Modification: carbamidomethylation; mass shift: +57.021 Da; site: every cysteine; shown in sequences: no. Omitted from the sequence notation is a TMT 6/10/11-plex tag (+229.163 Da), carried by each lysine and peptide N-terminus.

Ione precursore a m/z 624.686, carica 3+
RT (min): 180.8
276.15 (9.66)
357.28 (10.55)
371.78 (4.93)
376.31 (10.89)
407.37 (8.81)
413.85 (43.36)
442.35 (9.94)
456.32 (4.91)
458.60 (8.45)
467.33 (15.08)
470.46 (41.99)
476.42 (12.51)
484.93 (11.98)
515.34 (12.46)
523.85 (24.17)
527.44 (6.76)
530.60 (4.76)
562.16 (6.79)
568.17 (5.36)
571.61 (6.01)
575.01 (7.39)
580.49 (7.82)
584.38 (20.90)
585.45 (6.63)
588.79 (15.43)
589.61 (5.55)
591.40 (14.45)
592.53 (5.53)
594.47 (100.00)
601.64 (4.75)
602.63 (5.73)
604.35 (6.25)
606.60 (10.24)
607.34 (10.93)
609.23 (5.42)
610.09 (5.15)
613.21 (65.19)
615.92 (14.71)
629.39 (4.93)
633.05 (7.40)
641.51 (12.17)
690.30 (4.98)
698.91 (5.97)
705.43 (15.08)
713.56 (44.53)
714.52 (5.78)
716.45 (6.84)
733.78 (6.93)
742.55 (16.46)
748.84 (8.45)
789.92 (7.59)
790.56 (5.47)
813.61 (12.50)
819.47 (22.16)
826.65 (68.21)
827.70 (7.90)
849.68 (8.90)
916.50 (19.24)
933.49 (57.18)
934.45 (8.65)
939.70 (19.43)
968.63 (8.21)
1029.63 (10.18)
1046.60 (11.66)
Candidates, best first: {"LLEQILNNNDSLTR": "99%"}
Molecular formula: C77[13C]4H139N22[15N]O27
Calculated mass: 1871.0315 Da
Share of listed intensity explained: 55%
Cleavages seen: 11 of 13
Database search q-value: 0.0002
Protein match: Protein TALPID3 (KIAA0586, Q9BVV6)
Neutral mass: 1871.036 Da
Order not fixed by the main ion series: L1-L2, E3-Q4
Ion assignments: y2 at 276.15; b5++ at 413.85; b2 at 456.32; y8++ at 467.33; b6++ at 470.46; y4 at 476.42; y9++ at 523.85; b7++ at 527.44; y10++ at 580.49; b8++ at 584.38; y5 at 591.40; y5 isotope at 592.53; b9++ at 641.51; b10++ at 698.91; y6 at 705.43; b4 at 713.56; b4 isotope at 714.52; b11++ at 742.55; y7 at 819.47; b5 at 826.65; b5 isotope at 827.70; b13++ at 849.68; y8-NH3 at 916.50; y8 at 933.49; y8 isotope at 934.45; b6 at 939.70; y9-NH3 at 1029.63; y9 at 1046.60

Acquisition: Organism(s): Homo sapiens. The study develops small-molecule molecular glues that reprogram the CRL4-CRBN E3 ligase to degrade the Treg transcription factor Helios. Global proteomics in Jurkat cells treated with DMSO (triplicate) or 1 µM of compound ALV1 or ALV2 for 4 hours assesses degradation selectivity, with all conditions multiplexed in one TMT 11-plex pool analysed as 24 fractions. Recorded for this sample: run type: fraction series; strain: Jurkat; material: cells; health: T-cell acute lymphoblastic leukemia cell line; time: 4 hours; tmt channels: vehicle (DMSO) x3, ALV1 1 µM, ALV2 1 µM; fraction: 16. Enzymatic digestion was performed using trypsin. Run on Orbitrap Fusion Lumos, fragmented with CID. Expect fragment mass errors of up to 0.5 m/z.